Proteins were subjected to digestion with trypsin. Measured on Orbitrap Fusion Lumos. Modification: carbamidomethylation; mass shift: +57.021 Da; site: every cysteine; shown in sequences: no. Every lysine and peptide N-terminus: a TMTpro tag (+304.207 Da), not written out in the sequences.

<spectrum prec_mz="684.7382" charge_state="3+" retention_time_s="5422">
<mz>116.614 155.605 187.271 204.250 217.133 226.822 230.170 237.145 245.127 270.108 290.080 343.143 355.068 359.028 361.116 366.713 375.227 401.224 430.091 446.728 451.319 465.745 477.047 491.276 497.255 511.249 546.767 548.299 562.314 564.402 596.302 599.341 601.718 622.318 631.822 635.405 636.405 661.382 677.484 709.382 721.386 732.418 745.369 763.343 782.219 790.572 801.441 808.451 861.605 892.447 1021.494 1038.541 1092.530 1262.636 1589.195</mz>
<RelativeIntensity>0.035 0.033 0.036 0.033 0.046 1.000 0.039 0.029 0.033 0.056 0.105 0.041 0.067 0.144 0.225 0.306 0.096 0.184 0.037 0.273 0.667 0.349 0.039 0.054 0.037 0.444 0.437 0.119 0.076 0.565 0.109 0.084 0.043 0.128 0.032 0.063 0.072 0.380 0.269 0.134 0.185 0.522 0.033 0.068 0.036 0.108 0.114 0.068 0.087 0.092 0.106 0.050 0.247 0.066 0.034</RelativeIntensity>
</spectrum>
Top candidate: GEGIACEAVALLIK
Probability: 99%
Mods: only the fixed ones
Chemical formula: C79[13C]14H160N18[15N]4O26S
Monoisotopic mass: 2051.1946 Da
Cleavages seen: 12 of 13
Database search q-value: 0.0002
Neutral mass: 2051.193 Da
Residues whose order the peaks leave open: G1-E2
Peak annotations: 451.32 (y1); 564.40 (y2); 677.48 (y3); 790.57 (y4); 861.61 (y5); 491.28 (b2); 548.30 (b3); 661.38 (b4); 732.42 (b5); 892.45 (b6); 1021.49 (b7); 1092.53 (b8); 1262.64 (b10); 361.12 (internal ACE)